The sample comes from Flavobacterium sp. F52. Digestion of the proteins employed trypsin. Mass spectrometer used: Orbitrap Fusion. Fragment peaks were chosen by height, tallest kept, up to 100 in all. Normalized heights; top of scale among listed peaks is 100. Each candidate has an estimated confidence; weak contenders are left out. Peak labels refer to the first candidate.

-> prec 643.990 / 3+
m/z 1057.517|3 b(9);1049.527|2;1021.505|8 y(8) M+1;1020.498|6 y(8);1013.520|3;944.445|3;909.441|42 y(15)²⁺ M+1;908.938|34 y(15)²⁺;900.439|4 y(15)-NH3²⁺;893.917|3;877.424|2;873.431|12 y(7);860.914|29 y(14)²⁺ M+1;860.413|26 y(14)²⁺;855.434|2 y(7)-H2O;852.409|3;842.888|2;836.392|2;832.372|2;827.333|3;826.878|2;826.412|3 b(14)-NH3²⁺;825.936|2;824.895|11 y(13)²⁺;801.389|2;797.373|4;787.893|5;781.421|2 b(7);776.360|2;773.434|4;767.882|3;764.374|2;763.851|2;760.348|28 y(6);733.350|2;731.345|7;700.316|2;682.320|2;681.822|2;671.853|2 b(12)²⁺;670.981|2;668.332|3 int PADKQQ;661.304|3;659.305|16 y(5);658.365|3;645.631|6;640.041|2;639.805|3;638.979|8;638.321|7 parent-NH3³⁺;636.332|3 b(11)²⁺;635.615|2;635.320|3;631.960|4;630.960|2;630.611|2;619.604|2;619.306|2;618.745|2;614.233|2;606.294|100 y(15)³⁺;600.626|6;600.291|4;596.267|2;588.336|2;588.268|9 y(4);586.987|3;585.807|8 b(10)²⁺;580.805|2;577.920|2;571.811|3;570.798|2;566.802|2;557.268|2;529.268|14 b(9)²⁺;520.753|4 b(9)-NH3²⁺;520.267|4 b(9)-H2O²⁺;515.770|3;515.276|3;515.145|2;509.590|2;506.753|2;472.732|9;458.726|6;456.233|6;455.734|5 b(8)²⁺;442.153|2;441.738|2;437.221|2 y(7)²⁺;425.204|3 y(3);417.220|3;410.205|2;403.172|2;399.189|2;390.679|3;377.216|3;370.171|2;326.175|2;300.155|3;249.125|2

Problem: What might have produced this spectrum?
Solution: LPADKQQEFLTAYYDK
Estimated confidence: confident